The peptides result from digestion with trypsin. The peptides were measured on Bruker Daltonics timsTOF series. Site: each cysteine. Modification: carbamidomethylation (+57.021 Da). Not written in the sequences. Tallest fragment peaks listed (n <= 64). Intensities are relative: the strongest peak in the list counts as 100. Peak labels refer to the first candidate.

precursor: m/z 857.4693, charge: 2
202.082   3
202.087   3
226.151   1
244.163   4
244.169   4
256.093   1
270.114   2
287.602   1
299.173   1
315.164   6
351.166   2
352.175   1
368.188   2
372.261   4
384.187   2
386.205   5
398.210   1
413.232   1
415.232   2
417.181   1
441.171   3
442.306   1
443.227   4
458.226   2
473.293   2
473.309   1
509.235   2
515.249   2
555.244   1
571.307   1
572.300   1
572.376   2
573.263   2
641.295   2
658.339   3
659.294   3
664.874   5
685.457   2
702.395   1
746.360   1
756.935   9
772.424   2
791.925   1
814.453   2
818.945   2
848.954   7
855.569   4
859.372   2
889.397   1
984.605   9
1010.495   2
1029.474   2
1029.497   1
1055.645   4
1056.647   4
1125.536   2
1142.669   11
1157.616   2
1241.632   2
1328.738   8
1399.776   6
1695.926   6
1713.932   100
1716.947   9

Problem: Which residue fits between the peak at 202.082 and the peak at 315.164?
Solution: The interval measures 113.082 and matches leucine or isoleucine (L/I), residue mass 113.084.

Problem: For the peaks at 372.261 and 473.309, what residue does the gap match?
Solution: The interval measures 101.048 and matches threonine (T), residue mass 101.048.

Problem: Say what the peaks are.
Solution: 202.082 is b2; 244.163 is y2; 299.173 is int(NIA); 315.164 is b3; 368.188 is b4-H2O; 372.261 is y3; 386.205 is b4; 415.232 is a5; 443.227 is b5; 473.309 is y4; 555.244 is b6-NH3; 572.376 is y5; 641.295 is b7-H2O; 659.294 is b7; 664.874 is y13++; 685.457 is y6; 756.935 is y15++; 848.954 is prec-NH3++; 855.569 is y8; 859.372 is b9; 984.605 is y9; 1029.474 is b11; 1055.645 is y10; 1056.647 is y10 isotope; 1125.536 is b12-NH3; 1142.669 is y11; 1241.632 is b13; 1328.738 is y13; 1399.776 is y14; 1713.932 is prec

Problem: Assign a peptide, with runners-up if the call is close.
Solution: SNIAGESAEGLLVTKPK
Assignment confidence: 99%
Alternatives: none

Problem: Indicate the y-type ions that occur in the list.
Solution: y2, y3, y4, y5, y6, y8, y9, y10, y11, y13, y14 and y15.

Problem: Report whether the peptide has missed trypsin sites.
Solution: The peptide contains none.